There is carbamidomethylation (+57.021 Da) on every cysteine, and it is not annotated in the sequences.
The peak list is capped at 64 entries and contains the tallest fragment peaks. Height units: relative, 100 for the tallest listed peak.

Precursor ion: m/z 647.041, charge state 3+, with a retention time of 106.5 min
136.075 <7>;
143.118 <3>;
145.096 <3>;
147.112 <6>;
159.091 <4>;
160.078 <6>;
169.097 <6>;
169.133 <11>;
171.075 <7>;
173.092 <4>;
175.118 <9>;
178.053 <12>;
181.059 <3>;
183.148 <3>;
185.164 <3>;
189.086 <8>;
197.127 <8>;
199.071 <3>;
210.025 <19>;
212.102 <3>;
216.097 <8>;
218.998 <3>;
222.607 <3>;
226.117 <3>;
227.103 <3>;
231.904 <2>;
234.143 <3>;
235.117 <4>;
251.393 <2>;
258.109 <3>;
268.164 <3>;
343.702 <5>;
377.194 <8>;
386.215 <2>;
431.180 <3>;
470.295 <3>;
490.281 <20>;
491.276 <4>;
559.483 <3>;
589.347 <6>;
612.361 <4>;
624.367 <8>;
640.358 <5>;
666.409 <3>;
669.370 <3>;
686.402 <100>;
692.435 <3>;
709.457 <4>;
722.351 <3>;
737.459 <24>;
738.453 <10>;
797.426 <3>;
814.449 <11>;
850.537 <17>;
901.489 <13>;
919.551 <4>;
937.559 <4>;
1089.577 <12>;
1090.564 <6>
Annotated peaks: y1 175.118, y3 377.194, y4 490.281, y5 589.347, y6 686.402, y6++ 343.702, y7 814.449, y8 901.489, y10 1089.577, b2 169.097, b3 268.164, b6 624.367, b7 737.459, b8 850.537, b9 937.559, y6-NH3 669.370, y7-NH3 797.426, b9-H2O 919.551, a7 709.457, internal PV-CO 169.133, internal ST-H2O 171.075, internal ST 189.086, internal PV 197.127, internal SQ 216.097, internal QP 226.117, internal KEVL 470.295
What it could be:
1. APVKEVLISTSQPVLAMR (firm, 99%)
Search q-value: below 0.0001
Source protein: Uncharacterized protein (LtaPh_2700800, A0A640KK86)
Location: 202-219
Order not shown by the fragments: A1-P2, K4-V6, A16-M17

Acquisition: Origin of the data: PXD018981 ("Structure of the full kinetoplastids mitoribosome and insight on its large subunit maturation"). The study's record names Leishmania tarentolae and Trypanosoma cruzi cruzi. Proteins were digested with trypsin. Instrument used: Q Exactive. Fragmentation used: HCD.